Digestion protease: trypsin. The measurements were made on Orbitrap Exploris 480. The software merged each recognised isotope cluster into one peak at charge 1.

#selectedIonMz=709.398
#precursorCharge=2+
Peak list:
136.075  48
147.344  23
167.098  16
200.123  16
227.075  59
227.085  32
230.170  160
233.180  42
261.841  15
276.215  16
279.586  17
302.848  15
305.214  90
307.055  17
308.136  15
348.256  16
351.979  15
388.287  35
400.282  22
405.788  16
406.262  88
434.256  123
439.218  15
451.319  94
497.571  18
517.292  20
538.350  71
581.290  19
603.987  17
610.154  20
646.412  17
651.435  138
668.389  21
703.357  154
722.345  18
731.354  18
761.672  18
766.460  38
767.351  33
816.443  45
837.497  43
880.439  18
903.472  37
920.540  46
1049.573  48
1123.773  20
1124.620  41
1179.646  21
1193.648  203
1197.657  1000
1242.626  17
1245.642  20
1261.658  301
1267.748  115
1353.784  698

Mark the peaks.
intact tag: 305.214
a1: 406.262
b1: 434.256
y1: 451.319
b2-CH4SO: 517.292
y2: 538.350
b2: 581.290
y3: 651.435
b4-CH4SO: 703.357
y4: 766.460
b4: 767.351
b5-CH4SO: 816.443
y5: 837.497
b5: 880.439
b6-CH4SO: 903.472
y6-CH4SO: 920.540

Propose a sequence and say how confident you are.
* (+304.21)-EM(+15.99)ADLSK(+304.21) [99%]

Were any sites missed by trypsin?
No missed cleavages.

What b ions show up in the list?
b1, b2, b4 and b5.

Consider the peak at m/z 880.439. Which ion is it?
m/z 880.439 is identified as b5, representing the first 5 residues (EMADL), charge 1+.

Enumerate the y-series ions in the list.
y1, y2, y3, y4 and y5.